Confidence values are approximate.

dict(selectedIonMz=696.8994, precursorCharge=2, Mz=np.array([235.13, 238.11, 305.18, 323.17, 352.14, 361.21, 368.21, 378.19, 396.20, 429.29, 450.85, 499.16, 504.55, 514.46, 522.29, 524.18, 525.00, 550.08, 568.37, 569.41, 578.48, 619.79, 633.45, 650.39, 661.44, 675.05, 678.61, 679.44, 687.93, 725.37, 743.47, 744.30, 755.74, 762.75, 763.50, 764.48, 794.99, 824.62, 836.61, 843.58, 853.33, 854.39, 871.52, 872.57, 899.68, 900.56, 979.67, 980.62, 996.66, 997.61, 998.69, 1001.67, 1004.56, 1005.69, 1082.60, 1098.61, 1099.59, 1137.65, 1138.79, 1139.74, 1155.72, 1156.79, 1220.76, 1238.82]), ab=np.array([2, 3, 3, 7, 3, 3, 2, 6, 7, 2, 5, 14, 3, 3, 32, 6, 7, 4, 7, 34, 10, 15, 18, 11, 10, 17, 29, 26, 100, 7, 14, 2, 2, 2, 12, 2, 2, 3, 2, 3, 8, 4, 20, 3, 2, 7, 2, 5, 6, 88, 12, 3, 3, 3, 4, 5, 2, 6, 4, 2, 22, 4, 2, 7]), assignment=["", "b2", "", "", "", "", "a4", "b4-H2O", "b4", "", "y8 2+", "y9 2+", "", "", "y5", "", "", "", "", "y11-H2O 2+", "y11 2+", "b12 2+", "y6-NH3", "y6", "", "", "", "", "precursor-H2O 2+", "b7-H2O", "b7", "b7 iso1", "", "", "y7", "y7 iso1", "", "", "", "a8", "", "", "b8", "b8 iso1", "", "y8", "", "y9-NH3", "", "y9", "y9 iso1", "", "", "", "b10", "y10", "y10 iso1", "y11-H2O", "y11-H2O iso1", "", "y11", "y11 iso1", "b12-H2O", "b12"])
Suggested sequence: TK[Label:13C(6)15N(2)]GTPHIQPNGVK[Label:13C(6)15N(2)]
Confidence: 0.99
Chemical formula: C48[13C]12H101N15[15N]4O18 | Backbone bonds with an ion: 9 of 12 | Taxon: Staphylococcus aureus | Observed mass: 1391.784 Da | Order not shown by the fragments: T1-K2, P9-N10, G11-V12

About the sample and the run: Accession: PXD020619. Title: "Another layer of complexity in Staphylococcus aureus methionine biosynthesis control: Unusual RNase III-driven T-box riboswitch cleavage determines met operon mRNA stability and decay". The biological material was derived from Staphylococcus aureus subsp. aureus str. Newman. The sample: strain: Newman; material: cells; medium: chemically defined medium without methionine; treatment: methionine addition after methionine deprivation; dose: 10 mM methionine. Digestion of the proteins employed trypsin. Fragment masses are of low resolution, good to about 0.5 m/z.